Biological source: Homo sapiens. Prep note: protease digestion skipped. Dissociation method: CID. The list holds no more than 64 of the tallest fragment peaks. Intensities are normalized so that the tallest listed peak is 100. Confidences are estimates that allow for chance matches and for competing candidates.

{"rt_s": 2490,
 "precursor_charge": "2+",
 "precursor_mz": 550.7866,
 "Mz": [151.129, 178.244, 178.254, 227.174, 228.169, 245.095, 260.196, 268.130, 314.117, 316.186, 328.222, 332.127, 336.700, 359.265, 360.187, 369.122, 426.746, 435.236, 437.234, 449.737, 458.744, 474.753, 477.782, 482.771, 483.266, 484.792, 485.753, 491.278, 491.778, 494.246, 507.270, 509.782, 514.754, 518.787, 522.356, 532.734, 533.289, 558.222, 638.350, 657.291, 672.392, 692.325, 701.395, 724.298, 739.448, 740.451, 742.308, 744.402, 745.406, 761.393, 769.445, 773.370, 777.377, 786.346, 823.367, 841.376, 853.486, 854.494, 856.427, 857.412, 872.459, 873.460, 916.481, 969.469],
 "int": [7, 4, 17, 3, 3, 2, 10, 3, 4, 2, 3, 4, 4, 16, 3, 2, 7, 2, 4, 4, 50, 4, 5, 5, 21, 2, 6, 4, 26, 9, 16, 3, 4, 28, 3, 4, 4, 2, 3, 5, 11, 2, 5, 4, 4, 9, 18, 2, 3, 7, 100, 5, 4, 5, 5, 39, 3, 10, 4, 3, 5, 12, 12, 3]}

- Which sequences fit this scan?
  SPM(ox)PPSEVKL (0.99)

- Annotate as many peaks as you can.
  VK internal (228.17); PM(ox) internal (245.10); y2 (260.20); b3-CH4SO (268.13); b3-H2O (314.12); b3 (332.13); y6++ (336.70); y3 (359.27); y8-CH4SO++ (426.75); y8-H2O++ (449.74); y8++ (458.74); y9++ (507.27); precursor-CH4SO++ (518.79); PPSEVK internal (638.35); y6 (672.39); b7-H2O (724.30); b7 (742.31); y7 (769.45); b8-CH4SO (777.38); b8-H2O (823.37); b8 (841.38); y8 (916.48); b9 (969.47)
Another precursor seems to contribute: ILQDRLNQV, 2+, precursor 549.82. Ions: b2 (227.17); y3 (360.19); b6 (739.45); y6 (744.40); b7 (853.49); y7 (872.46)